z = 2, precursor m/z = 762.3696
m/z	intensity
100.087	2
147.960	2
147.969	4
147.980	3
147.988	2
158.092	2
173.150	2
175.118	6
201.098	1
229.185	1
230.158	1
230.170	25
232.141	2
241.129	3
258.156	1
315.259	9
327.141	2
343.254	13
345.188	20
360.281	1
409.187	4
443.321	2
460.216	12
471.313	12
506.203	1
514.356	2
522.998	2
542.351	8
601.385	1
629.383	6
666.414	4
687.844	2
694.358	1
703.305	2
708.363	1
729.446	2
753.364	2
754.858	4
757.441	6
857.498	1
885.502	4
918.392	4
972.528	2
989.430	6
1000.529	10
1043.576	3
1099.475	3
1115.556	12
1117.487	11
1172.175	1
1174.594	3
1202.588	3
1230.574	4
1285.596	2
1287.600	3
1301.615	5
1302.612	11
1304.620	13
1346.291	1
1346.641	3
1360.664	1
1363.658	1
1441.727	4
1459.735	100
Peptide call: [TMT6plex]-IQASQQDDSM[Oxidation]R
Probability correct: 99%
Modifications: a TMT 6/10/11-plex tag on the N-terminus and oxidation on M10
Error: -0.1 ppm
Backbone bonds with an ion: 10 of 10
Protein match: Lipolysis stimulated lipoprotein receptor (LSR, A0A8C0M5W4)
Location: 390-400
Neutral mass: 1522.725 Da
Order taken from the database: none
Peak identities: 175.118 [y1], 409.187 [y3], 343.254 [b1], 471.313 [b2], 542.351 [b3], 629.383 [b4], 757.441 [b5], 885.502 [b6], 1000.529 [b7], 1115.556 [b8], 1202.588 [b9], 158.092 [y1-17], 258.156 [y2-64], 345.188 [y3-64], 460.216 [y4-64], 506.203 [y4-18], 703.305 [y6-64], 918.392 [y8-64], 989.430 [y9-64], 1117.487 [y10-64], 315.259 [a1], 443.321 [a2], 514.356 [a3], 601.385 [a4], 729.446 [a5], 972.528 [a7], 1174.594 [a9], 753.364 [precursor-18^2+], 230.170 [cleaved tag]

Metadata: Organism(s): Canis lupus familiaris. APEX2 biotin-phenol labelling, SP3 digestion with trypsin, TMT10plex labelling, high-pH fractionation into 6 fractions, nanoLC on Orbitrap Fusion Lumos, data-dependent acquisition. Experimental condition: strain: MDCK-II. enzyme=trypsin. Instrument for these spectra: Orbitrap Fusion Lumos.